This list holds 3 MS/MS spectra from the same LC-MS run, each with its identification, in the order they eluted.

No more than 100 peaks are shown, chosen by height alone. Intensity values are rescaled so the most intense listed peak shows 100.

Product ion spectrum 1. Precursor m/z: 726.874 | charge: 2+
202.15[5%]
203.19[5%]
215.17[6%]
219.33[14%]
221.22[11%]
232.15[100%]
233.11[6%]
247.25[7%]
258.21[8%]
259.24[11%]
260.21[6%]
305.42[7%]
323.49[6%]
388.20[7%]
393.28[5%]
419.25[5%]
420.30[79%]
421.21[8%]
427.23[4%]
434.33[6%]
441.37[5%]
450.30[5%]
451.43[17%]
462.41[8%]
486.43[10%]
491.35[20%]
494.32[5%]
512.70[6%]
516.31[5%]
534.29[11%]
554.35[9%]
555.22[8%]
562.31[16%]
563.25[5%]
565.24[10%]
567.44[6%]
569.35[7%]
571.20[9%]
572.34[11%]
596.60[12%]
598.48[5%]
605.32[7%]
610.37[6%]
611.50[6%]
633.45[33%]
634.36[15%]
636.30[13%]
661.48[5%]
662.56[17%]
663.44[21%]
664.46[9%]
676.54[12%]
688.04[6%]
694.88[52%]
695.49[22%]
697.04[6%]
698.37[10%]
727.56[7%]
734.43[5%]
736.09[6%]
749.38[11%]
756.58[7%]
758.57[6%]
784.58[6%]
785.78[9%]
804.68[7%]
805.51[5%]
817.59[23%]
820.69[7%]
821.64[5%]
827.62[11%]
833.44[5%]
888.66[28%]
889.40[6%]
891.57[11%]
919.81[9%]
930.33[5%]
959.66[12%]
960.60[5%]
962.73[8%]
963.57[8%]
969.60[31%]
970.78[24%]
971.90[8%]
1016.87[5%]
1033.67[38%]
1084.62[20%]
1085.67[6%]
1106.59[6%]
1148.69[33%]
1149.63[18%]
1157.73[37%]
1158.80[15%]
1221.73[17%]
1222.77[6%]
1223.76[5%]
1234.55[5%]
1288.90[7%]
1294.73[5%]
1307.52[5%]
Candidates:
1) [+304.2054]-DAAAALAAM[+15.9949]N[+0.9840]GR (99%)
Fragment annotation: 215.17 y2-NH3, 232.15 y2, 420.30 b1, 421.21 b1 isotope, 491.35 b2, 494.32 y4, 534.29 a3, 562.31 b3, 563.25 b3 isotope, 565.24 y5, 633.45 b4, 634.36 b4 isotope, 636.30 y6, 676.54 a5, 749.38 y7, 817.59 b6, 888.66 b7, 891.57 y9, 959.66 b8, 960.60 b8 isotope, 1033.67 y11, 1106.59 b9, 1221.73 b10, 1222.77 b10 isotope

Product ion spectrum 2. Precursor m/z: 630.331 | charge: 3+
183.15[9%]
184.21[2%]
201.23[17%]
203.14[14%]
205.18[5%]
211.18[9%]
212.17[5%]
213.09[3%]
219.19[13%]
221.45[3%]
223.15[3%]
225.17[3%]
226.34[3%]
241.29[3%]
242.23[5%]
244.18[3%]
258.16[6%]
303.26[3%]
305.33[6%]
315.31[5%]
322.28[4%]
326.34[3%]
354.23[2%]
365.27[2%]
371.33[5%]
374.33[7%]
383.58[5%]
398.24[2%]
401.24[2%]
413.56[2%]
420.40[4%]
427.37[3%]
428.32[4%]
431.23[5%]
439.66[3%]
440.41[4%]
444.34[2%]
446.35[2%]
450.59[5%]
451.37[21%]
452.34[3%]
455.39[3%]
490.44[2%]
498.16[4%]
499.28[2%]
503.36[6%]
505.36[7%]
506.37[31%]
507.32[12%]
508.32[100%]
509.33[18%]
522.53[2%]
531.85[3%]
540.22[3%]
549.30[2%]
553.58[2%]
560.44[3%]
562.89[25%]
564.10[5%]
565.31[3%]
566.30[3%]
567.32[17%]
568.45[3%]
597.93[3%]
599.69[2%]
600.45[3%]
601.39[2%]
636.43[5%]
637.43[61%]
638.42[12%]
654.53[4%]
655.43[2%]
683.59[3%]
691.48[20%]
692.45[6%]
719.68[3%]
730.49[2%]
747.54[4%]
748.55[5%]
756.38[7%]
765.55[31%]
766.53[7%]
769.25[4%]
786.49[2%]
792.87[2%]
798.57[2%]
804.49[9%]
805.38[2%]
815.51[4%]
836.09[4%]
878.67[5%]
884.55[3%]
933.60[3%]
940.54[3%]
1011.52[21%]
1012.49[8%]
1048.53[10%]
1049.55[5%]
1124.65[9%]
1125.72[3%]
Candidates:
1) [+304.2054]-N[+0.9840]FSDNQLQEGK[+304.2054] (98%)
Fragment annotation: 451.37 y1, 452.34 y1 isotope, 506.37 b6 2+, 508.32 y2, 509.33 y2 isotope, 549.30 b2-H2O, 562.89 b7 2+, 567.32 b2, 568.45 b2 isotope, 637.43 y3, 638.42 y3 isotope, 691.48 b9 2+, 765.55 y4, 766.53 y4 isotope, 1011.52 b6, 1012.49 b6 isotope, 1124.65 b7, 1125.72 b7 isotope

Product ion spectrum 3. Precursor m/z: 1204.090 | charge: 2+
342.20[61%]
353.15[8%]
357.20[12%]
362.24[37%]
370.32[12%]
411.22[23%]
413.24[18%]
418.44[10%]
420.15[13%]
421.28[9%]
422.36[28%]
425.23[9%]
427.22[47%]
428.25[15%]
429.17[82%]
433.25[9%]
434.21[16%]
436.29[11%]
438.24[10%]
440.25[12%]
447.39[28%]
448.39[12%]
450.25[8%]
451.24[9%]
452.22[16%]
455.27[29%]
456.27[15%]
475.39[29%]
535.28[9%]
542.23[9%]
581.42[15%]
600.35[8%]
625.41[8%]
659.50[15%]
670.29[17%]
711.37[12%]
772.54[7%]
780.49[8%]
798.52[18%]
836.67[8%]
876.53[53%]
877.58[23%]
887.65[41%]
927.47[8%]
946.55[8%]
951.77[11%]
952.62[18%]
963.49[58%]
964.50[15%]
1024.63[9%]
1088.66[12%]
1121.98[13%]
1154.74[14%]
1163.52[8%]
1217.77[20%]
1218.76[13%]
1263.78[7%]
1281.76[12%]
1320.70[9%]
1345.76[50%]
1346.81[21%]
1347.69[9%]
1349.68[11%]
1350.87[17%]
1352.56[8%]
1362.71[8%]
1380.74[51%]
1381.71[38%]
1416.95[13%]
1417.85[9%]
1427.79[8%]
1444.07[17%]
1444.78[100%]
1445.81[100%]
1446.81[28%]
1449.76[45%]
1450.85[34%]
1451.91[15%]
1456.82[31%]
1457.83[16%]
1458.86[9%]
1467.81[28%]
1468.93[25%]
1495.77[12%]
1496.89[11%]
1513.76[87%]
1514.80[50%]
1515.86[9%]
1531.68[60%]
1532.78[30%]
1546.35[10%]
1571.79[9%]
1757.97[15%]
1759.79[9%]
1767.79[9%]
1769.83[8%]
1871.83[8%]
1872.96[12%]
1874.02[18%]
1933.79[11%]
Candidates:
1) [+304.2054]-GLTM[+15.9949]LDHEQVSPEDLGAQF (99%)
Fragment annotation: 362.24 b1, 422.36 y4, 447.39 a2, 475.39 b2, 535.28 y5, 836.67 b5, 876.53 y8, 877.58 y8 isotope, 946.55 y9-NH3, 951.77 b6, 963.49 y9, 964.50 y9 isotope, 1088.66 b7, 1217.77 b8, 1218.76 b8 isotope, 1345.76 b9, 1346.81 b9 isotope, 1427.79 b10-NH3, 1444.78 b10, 1445.81 b10 isotope, 1456.82 y13, 1457.83 y13 isotope, 1513.76 b11-H2O, 1514.80 b11-H2O isotope, 1531.68 b11, 1532.78 b11 isotope, 1571.79 y14, 1757.97 b13, 1872.96 b14

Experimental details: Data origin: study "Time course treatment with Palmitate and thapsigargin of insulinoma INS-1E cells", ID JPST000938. Sample origin: Rattus rattus. Conditions of this sample: material: INS-1E insulinoma cells; strain: INS-1E. Cleavage enzyme: trypsin. Spectra were recorded on LTQ Orbitrap Velos using CID fragmentation. Fragment tolerance: 0.5 m/z.